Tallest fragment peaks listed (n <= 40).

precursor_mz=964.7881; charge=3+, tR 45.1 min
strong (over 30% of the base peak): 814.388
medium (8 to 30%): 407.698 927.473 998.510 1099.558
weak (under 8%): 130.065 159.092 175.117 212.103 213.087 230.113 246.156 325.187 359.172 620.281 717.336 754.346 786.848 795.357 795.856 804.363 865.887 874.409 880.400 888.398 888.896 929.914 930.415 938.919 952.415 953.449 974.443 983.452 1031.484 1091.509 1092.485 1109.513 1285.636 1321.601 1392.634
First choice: QTLSSGEKYDPDANTWTALPPMNEAR (99%)
Modifications: none
Intensity explained: 91%
Bond coverage: 13 of 25
Protein match: Gigaxonin (GAN, Q9H2C0)
Protein's organism: Homo sapiens
Order not fixed by the main ion series: Q1-T2, L3-D10, P11-D12, N14-T15, M22-E24
Fragment matches:
159.092 immonium W
175.117 y1
212.103 b2-18
213.087 b2-17
230.113 b2
246.156 y2
325.187 b3-18
359.172 y6^2+
407.698 y7^2+
620.281 y5
717.336 y6
795.357 b15-18^2+
795.856 b15-17^2+
804.363 b15^2+
814.388 y7
888.398 b16-18^2+
888.896 b16-17^2+
927.473 y8
938.919 b17-18^2+
974.443 b18-18^2+
983.452 b18^2+
998.510 y9
1091.509 b10-18
1092.485 b10-17
1099.558 y10
1109.513 b10
1285.636 y11
1321.601 b12
1392.634 b13

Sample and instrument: The biological material was derived from Homo sapiens. The peptides result from digestion with trypsin. MS2 fragmentation method: HCD.